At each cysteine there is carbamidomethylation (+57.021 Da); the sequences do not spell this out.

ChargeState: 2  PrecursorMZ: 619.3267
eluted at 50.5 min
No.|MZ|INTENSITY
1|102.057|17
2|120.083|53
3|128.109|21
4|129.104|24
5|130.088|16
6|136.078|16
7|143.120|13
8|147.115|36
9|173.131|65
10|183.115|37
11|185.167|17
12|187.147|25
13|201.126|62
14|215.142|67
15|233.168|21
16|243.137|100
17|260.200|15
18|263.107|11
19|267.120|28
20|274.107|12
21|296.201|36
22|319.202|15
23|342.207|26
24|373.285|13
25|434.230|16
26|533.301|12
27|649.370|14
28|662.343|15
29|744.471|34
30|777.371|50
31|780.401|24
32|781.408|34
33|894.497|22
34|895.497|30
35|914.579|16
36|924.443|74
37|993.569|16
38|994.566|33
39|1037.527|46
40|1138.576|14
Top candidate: VTLFDEVDATK [0.99]
Chemical formula: C55H88N12O20
Calculated monoisotopic mass: 1236.6238 Da
Error: +12.2 ppm
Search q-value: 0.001
Cleavage: one end was not made by the enzyme
Residues the ladder does not order: A9-T10
Interpreted peaks: [(102.057, "Imm-E"), (120.083, "Imm-F"), (129.104, "y1-H2O"), (130.088, "y1-NH3"), (147.115, "y1"), (173.131, "a2"), (183.115, "b2-H2O"), (187.147, "internal-TL-CO"), (201.126, "b2"), (215.142, "internal-TL"), (263.107, "internal-FD"), (296.201, "b3-H2O"), (319.202, "y3"), (434.230, "y4"), (533.301, "y5"), (662.343, "y6"), (777.371, "y7"), (924.443, "y8"), (1037.527, "y9"), (1138.576, "y10")]

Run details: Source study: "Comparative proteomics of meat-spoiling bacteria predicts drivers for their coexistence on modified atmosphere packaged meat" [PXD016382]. Conditions of this sample: material: bacterial cells; medium: meat simulation medium; time: exponential growth phase. Proteolysis was carried out with trypsin. Fragmentation: HCD; instrument: Q Exactive HF-X.